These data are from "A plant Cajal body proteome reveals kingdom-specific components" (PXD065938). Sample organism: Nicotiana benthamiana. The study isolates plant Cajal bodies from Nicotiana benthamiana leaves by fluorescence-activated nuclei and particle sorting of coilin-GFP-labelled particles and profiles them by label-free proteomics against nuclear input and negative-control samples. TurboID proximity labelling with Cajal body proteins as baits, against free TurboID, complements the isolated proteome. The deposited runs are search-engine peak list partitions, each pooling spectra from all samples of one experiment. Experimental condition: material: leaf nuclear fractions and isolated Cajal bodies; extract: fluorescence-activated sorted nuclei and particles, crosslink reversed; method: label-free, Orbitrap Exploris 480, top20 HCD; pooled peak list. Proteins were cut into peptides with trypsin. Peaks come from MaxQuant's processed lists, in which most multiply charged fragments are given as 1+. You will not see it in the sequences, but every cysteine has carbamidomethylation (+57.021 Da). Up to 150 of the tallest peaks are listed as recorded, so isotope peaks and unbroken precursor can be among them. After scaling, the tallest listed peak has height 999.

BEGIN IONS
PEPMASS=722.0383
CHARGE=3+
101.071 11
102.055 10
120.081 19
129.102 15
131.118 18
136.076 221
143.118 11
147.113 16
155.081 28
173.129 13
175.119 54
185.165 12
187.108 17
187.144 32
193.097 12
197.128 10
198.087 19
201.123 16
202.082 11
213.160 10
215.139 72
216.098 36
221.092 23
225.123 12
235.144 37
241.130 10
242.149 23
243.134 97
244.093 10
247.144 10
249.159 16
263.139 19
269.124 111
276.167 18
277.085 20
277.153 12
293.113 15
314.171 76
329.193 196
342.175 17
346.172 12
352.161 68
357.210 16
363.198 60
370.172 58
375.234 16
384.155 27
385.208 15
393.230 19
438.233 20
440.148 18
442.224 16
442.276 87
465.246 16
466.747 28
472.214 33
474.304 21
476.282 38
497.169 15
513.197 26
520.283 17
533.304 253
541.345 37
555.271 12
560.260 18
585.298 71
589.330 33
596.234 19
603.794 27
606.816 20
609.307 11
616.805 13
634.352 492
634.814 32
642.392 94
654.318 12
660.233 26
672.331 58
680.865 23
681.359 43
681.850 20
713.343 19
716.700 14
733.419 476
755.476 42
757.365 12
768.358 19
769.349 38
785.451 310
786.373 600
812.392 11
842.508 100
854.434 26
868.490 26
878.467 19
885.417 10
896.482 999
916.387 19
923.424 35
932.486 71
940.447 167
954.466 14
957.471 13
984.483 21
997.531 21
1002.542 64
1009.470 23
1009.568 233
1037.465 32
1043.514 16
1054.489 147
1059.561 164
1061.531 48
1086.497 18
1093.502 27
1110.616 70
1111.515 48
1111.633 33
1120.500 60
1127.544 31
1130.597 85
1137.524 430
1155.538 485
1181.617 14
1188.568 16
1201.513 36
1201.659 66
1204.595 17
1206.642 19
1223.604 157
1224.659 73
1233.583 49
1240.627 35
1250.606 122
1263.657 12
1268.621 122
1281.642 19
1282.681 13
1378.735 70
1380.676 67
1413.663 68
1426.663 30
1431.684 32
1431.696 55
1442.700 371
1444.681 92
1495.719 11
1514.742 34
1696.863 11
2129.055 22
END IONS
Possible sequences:
  GREEISNPGNTLYVTGLSTR - near certain
Modifications: none; Precursor error: +0.5 ppm; Share of listed intensity explained: 63%; Source protein: RNA-binding protein C25G10.01 (LOC107802385, A0AC58SZF4); Order not shown by the fragments: G1-E4, P8-G9
Assigned peaks: imm(E) = 102.06; imm(Y) = 136.08; int. PG = 155.08; int. IS-CO = 173.13; y1 = 175.12; int. TL-CO = 187.14; int. TL-H2O = 197.13; int. NT-H2O = 198.09; int. IS = 201.12; int. SN = 202.08; int. TL = 215.14; int. NT = 216.10; int. EI-H2O = 225.12; int. YV-CO = 235.14; int. EI = 243.13; int. LY-CO = 249.16; int. YV = 263.14; int. NPG = 269.12; y2 = 276.17; int. LY = 277.15; y3-NH3 = 346.17; y3 = 363.20; int. PGNT = 370.17; b4 = 472.21; y4 = 476.28; y5 = 533.30; b5 = 585.30; y6 = 634.35; b12++ = 634.81; b6-H2O = 654.32; b6 = 672.33; y13-H2O++ = 680.87; y13-NH3++ = 681.36; y7 = 733.42; b14-NH3++ = 757.37; b7-H2O = 768.36; b7-NH3 = 769.35; b7 = 786.37; y8-H2O = 878.47; y8 = 896.48; b9-NH3 = 923.42; b9 = 940.45; y9 = 1009.57; b10-NH3 = 1037.47; b10 = 1054.49; y10 = 1110.62; a11 = 1127.54; b11-H2O = 1137.52; b11 = 1155.54; y11-H2O = 1206.64; y11 = 1224.66; a12 = 1240.63; b12-H2O = 1250.61; y12-H2O = 1263.66; b12 = 1268.62; y13 = 1378.74; b13-H2O = 1413.66; b13 = 1431.68